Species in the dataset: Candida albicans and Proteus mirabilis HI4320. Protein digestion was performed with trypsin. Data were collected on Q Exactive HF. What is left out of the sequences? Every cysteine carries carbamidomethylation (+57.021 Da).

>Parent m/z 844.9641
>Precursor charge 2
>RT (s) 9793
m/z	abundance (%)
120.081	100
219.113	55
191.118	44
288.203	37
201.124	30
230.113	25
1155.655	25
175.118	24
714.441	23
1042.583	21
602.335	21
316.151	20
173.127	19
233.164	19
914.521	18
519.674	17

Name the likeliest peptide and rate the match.
* FALSDIQAEAILELR - 99%

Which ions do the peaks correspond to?
120.08 is imm(F); 173.13 is internal-LS-CO; 175.12 is y_1; 191.12 is a_2; 201.12 is internal-LS; 219.11 is b_2; 288.20 is y_2; 316.15 is internal-LSD; 714.44 is y_6; 914.52 is y_8; 1042.58 is y_9; 1155.66 is y_10

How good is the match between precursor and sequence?
Calculation gives m/z 844.9645, hence an error of -0.5 ppm.

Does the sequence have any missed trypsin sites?
No.

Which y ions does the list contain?
y1, y2, y6, y8, y9 and y10.